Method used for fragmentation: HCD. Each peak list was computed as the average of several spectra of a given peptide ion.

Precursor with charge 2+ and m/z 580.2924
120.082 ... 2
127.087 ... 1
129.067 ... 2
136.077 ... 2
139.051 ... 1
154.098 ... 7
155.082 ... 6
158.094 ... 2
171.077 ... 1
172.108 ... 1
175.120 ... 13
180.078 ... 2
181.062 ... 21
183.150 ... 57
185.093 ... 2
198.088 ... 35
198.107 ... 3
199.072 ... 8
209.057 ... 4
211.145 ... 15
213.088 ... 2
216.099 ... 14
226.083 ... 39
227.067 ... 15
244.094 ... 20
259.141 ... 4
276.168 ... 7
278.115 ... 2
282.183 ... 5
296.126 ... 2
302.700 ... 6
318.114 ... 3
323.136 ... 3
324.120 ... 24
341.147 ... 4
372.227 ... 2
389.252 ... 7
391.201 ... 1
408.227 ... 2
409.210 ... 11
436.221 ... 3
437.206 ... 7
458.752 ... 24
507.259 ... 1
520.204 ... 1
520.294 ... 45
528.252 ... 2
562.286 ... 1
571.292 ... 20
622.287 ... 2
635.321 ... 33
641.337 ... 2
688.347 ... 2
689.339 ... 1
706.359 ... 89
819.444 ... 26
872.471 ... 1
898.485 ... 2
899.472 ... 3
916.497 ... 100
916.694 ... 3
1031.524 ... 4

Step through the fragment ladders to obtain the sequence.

The neutral mass of the precursor (m/z 580.2924, 2+) is 1158.570 Da.

Stepping through the y ions from the C-terminus, beginning from water plus a proton (19.018):
y1 175.120: +156.102 = R
y2 276.168: +101.048 = T
y3 389.252: +113.084 = L/I
y4 520.294: +131.042 = M
y5 635.321: +115.027 = D
y6 706.359: +71.038 = A
y7 819.444: +113.085 = L/I
y8 916.497: +97.053 = P
y9 1031.524: +115.027 = D
End of the y ladder to MH+: 128.05 = Q

b ladder as read from the N-terminus, with a proton (1.007) as the base:
b2 244.094: +243.087 = a gap that could be D + Q, or E + N, or G + W
b3 341.147: +97.053 = P

We match the spectrum to QDPIADMLTR, calculated mass 1158.570 Da. Note that the steps do not separate L from I.

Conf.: high, 99%
Fragment ions: 158.094: y1-NH3; 175.120: y1; 183.150: internal PI-CO; 185.093: internal DP-CO; 211.145: internal PI; 213.088: internal DP; 216.099: a2; 226.083: b2-H2O; 227.067: b2-NH3; 244.094: b2; 259.141: y2-NH3; 276.168: y2; 282.183: internal PIA; 318.114: internal ADM; 323.136: b3-H2O; 324.120: b3-NH3; 341.147: b3; 372.227: y3-NH3; 389.252: y3; 436.221: b4-H2O; 437.206: b4-NH3; 458.752: y8(2+); 507.259: b5-H2O; 520.294: y4; 528.252: internal PIADM; 571.292: parent-H2O(2+); 622.287: b6-H2O; 635.321: y5; 641.337: internal PIADML; 688.347: y6-H2O; 689.339: y6-NH3; 706.359: y6; 819.444: y7; 898.485: y8-H2O; 899.472: y8-NH3; 916.497: y8; 1031.524: y9